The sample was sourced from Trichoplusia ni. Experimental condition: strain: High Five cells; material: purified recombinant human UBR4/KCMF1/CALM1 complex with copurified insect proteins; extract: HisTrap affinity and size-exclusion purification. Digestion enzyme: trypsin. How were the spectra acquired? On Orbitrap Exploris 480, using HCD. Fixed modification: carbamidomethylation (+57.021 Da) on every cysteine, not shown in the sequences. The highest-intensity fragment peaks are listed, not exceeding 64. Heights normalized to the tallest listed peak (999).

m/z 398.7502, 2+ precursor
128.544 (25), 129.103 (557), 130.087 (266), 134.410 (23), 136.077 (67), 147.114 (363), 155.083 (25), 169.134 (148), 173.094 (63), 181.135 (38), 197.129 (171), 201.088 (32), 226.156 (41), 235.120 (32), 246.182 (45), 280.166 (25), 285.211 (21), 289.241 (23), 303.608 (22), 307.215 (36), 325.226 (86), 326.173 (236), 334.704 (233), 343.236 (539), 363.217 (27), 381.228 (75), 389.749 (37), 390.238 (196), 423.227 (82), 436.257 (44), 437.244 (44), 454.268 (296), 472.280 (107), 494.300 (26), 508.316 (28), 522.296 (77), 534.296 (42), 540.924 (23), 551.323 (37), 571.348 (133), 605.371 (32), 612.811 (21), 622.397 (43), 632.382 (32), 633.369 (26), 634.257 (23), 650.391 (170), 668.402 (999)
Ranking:
1. KPVEPVK	99%
Molecular formula: C37H65N9O10
Precursor mass error: +0.5 ppm
Share of listed intensity explained: 89%
Organism: Trichoplusia ni
Order not fixed by the main ion series: none
Fragment annotation:
* 129.103 = y1-H2O+
* 130.087 = y1-NH3+
* 147.114 = y1+
* 169.134 = internal PV-CO
* 197.129 = internal PV
* 226.156 = b2+
* 246.182 = y2+
* 307.215 = b3-H2O+
* 325.226 = b3+
* 326.173 = internal PVE
* 334.704 = y6++
* 343.236 = y3+
* 389.749 = p-H2O++
* 390.238 = p-NH3++
* 423.227 = internal PVEP
* 436.257 = b4-H2O+
* 437.244 = b4-NH3+
* 454.268 = b4+
* 472.280 = y4+
* 522.296 = internal PVEPV
* 534.296 = b5-NH3+
* 551.323 = b5+
* 571.348 = y5+
* 622.397 = a6+
* 632.382 = b6-H2O+
* 633.369 = b6-NH3+
* 650.391 = b6+
* 668.402 = y6+